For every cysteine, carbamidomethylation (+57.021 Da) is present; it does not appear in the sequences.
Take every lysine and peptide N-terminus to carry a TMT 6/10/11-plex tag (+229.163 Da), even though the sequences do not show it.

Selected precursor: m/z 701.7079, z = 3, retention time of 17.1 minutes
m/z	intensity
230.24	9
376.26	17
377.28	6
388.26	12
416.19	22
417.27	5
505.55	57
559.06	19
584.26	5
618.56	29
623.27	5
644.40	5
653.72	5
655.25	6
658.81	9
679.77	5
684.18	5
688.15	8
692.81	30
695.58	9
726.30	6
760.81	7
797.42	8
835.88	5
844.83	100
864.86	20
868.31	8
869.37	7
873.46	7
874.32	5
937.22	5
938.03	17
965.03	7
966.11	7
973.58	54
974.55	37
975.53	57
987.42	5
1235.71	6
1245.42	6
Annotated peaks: 376.26: y1 +K; 505.55: y2 +E; 987.42: y8; 1235.71: y10 +PE[Cation:Na]; 618.56: y10++; 653.72: y11++ +A; 844.83: y16++; 416.19: b2 +GE; 584.26: b4 +PA; 655.25: b5 +A; 726.30: b6 +A; 797.42: b7 +A; 868.31: b8 +A; 559.06: b10++ +PE[Cation:Na]; 658.81: b13++ +AGA; 864.86: b17++; 692.81: b14-H2O++; 388.26: a2; 695.58: p-H2O+++; 377.28: y1 isotope; 417.27: b2 isotope
Candidates, best first:
- GEPAAAAAPEAGASPVEK plus a sodium ion in place of a proton (+21.982 Da), site not determined, 90%
Organism: Homo sapiens
Neutral mass: 2102.102 Da

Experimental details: This sample is of Homo sapiens origin. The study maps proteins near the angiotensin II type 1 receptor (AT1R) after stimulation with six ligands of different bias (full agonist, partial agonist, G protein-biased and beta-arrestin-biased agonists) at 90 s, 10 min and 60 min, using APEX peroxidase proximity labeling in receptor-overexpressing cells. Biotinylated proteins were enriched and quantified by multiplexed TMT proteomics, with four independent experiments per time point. The sample: material: cells (streptavidin-enriched proximity-labeled proteins); genotype: doxycycline-inducible AT1R-APEX overexpression; extract: biotin-streptavidin enrichment; method: TMT multiplexed labeling, Orbitrap. enzyme=trypsin. Peptides were fragmented with CID. Fragments were measured at unit resolution, so match them within 0.5 m/z.